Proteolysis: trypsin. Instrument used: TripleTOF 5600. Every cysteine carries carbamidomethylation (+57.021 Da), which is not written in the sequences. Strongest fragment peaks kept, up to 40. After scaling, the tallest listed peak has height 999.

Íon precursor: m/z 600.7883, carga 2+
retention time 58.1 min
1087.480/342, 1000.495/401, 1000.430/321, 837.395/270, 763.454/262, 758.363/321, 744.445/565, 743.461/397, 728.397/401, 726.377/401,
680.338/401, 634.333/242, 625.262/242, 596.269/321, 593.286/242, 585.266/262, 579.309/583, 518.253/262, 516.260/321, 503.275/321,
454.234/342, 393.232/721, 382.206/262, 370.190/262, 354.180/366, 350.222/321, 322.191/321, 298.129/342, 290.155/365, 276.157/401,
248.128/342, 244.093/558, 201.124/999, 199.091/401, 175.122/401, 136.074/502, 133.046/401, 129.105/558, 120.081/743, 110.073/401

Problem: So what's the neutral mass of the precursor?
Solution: (m/z − 1.00728) × 2 = 1199.562 Da.

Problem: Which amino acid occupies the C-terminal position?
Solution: R, arginine.

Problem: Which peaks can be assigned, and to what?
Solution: 175.122 -> y1; 322.191 -> y2; 393.232 -> y3; 579.309 -> y4; 290.155 -> y4^2; 726.377 -> y5; 1000.430 -> y7; 1087.480 -> y8; 201.124 -> b2; 120.081 -> imm(F)

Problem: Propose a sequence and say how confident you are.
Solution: LSNCFWAFR
Assignment confidence: 99%

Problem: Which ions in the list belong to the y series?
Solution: y1, y2, y3, y4, y5, y7 and y8.

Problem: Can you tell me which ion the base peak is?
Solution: m/z 201.124, ion b2, the first 2 residues (LS), charge 1+.